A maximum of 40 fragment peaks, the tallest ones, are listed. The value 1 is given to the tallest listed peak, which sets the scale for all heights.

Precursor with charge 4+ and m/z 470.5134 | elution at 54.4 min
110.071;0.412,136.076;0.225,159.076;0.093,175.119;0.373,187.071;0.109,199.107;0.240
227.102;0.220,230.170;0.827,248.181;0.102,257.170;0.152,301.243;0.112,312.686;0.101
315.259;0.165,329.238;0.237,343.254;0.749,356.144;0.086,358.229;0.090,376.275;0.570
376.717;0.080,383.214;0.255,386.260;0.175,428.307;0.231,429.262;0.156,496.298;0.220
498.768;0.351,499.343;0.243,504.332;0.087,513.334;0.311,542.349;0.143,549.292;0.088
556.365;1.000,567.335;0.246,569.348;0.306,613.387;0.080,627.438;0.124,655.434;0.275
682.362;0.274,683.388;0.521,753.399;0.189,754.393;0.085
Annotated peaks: 376.275 y1; 513.334 y2; 257.170 y2++; 498.768 y6++; 549.292 y7++; 343.254 b1; 569.348 b3; 683.388 b4; 312.686 y3-NH3++; 376.717 y4-H2O++; 315.259 a1; 356.144 int(PEE); 110.071 Imm-H; 230.170 cleaved tag
Candidate: (+229.16)-LPENVTPEEQHK(+229.16)
P(correct): 0.99
Modified residues: a TMT 6/10/11-plex tag on the N-terminus and a TMT 6/10/11-plex tag on K12
Chemical formula: C77[13C]8H137N19[15N]2O26
Calculated monoisotopic mass: 1878.0253 Da
Precursor mass error: -0.4 ppm
Intensity explained: 46%
Bonds covered: 7 of 11
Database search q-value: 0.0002
Stretches of unproven order: P2-E3, P7-Q10

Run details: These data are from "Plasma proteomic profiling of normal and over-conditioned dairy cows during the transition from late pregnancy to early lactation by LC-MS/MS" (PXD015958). Sampled organism(s): Bos taurus. The study asks how the plasma proteome of dairy cows changes during the transition from late pregnancy to early lactation, and whether it differs between over-conditioned (high body condition score) and normal cows. Plasma from 5 cows per group at days -49, +7 and +21 relative to calving was measured by TMT 10plex quantitative proteomics, with a pooled internal standard in each plex. Sample conditions: strain: Holstein; material: blood plasma. Digestion enzyme: trypsin. MS used: Q Exactive Plus.